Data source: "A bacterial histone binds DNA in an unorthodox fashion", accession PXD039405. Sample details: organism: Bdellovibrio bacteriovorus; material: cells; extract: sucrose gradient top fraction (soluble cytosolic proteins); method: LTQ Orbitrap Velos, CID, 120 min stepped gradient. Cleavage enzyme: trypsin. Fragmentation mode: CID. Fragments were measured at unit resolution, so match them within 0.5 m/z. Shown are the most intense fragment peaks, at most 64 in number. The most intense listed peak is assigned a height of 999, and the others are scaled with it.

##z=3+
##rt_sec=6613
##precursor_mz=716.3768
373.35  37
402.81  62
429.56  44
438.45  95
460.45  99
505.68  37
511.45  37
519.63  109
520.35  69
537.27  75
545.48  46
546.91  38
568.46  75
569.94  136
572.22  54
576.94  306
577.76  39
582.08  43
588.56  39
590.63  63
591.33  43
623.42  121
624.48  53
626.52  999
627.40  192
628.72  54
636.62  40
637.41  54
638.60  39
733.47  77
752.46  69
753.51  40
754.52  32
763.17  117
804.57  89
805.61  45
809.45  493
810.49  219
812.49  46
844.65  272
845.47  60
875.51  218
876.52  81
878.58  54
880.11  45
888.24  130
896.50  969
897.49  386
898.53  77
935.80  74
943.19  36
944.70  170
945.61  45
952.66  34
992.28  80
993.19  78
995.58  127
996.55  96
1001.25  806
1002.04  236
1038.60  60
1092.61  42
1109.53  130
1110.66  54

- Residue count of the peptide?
  Length: 20 residues.

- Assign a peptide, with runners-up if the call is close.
  AHTNLPVAAYNVSGEYSLIK
Confidence: 99%

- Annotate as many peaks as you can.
  y3 373.35, b9 2+ 438.45, y4 460.45, b10 2+ 519.63, b5 537.27, b11 2+ 576.94, y5 623.42, y5 iso1 624.48, b12 2+ 626.52, b7 733.47, y6 752.46, y6 iso1 753.51, b15 2+ 763.17, b8 804.57, b8 iso1 805.61, y7 809.45, y7 iso1 810.49, b16 2+ 844.65, b9 875.51, b9 iso1 876.52, y8-H2O 878.58, b17 2+ 888.24, y8 896.50, y8 iso1 897.49, b18 2+ 944.70, b19-H2O 2+ 992.28, y9 995.58, y9 iso1 996.55, b19 2+ 1001.25, y10-NH3 1092.61, y10 1109.53, y10 iso1 1110.66

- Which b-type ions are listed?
  b5, b7, b8, b9, b10, b11, b12, b15, b16, b17, b18 and b19.

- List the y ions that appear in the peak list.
  y3, y4, y5, y6, y7, y8, y9 and y10.

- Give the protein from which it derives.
  Delta-aminolevulinic acid dehydratase (B9G79_02255, A0A1Z3N4R8, Bdellovibrio bacteriovorus), residues 263 to 282.